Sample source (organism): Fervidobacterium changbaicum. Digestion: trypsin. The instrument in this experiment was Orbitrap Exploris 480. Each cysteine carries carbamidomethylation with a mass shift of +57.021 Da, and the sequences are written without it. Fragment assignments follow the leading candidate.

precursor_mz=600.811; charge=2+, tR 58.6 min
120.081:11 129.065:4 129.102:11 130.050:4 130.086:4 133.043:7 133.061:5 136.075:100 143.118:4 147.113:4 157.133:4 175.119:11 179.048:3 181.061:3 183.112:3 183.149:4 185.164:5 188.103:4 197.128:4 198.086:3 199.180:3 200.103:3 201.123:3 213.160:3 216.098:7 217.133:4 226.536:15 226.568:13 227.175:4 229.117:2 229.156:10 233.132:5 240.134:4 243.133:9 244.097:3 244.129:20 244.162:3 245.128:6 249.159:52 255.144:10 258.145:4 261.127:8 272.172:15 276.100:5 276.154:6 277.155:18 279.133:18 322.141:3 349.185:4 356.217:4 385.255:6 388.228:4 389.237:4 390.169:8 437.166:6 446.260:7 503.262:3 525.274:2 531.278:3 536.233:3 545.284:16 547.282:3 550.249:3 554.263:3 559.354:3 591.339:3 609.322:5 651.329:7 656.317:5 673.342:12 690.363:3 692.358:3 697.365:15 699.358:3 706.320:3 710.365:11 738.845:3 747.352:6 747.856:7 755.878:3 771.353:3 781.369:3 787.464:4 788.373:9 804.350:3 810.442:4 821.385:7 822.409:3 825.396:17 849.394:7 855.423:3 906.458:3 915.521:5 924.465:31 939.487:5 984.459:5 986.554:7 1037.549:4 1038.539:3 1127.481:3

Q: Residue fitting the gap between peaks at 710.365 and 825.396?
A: The gap equals 115.031 and corresponds to aspartate (D), which has a residue mass of 115.027.

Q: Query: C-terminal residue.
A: K (lysine).

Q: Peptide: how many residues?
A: Number of residues: 10.

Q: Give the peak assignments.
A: y1 147.113; y2 276.154; y3 389.237; y4 446.260; y5 609.322; y6 710.365; y7 825.396; y8 924.465; y9 1037.549; b2 277.155; y1-18 129.102; y1-17 130.086; y2-18 258.145; y6-18 692.358; y8-18 906.458; a2 249.159; internal TYG 322.141; internal DTYG 437.166; immonium Y 136.075

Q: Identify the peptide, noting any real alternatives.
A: YLVDTYGIEK [99%]